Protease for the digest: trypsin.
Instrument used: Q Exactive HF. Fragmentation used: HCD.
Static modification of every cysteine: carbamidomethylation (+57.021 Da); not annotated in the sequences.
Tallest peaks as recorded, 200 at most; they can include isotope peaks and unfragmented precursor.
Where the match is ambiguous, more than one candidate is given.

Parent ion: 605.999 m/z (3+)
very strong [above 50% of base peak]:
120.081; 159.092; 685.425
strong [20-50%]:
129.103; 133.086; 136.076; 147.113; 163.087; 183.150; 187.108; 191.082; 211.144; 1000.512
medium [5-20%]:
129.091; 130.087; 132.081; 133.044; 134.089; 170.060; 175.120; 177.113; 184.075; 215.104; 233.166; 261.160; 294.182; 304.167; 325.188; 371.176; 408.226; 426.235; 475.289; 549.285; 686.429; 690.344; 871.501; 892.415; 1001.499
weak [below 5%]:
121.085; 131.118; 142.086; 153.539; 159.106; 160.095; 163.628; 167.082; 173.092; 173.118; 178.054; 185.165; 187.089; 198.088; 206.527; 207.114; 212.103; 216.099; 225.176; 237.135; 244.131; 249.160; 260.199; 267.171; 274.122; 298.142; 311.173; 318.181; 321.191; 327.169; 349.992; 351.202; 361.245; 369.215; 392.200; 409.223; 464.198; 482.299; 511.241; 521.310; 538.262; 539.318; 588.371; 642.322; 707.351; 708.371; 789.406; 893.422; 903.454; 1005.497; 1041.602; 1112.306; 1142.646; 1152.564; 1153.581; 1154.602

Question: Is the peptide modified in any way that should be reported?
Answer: Yes, specifically carbamylation on the N-terminus.

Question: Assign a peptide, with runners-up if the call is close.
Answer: [Carbamyl]-FICPLTGLWPINTLK (confidence 90%)

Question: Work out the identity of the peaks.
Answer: 147.113 is y(1) +K, 260.199 is y(2) +L, 361.245 is y(3) +T, 475.289 is y(4) +N, 588.371 is y(5) +I, 685.425 is y(6) +P, 871.501 is y(7) +W, 1041.602 is y(9) +GL, 521.310 is y(9)(2+), 1142.646 is y(10) +T, 191.082 is b(1) +[Carbamyl]-F, 304.167 is b(2) +I, 464.198 is b(3) +C, 129.103 is y(1)-H2O, 130.087 is y(1)-NH3, 163.087 is a(1), 183.150 is int PL-CO, 198.088 is int NT-H2O, 211.144 is int PL, 216.099 is int NT, 274.122 is int IC, 325.188 is int PIN, 369.215 is int PLTG, 371.176 is int ICP, 426.235 is int PINT, 482.299 is int PLTGL, 539.318 is int PINTL, 120.081 is F immonium, 133.044 is C(cam) immonium, 159.092 is W immonium, 121.085 is F immonium M+1, 160.095 is W immonium M+1, 686.429 is y(6) M+1

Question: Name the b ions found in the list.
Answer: b1, b2 and b3.

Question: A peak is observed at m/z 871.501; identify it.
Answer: The ion y(7) accounts for m/z 871.501: the last 7 residues (WPINTLK), charge 1+.

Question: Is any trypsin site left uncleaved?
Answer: No.

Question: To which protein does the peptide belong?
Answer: Beta-2-glycoprotein 1 (APOH, P02749), residues 64 to 78.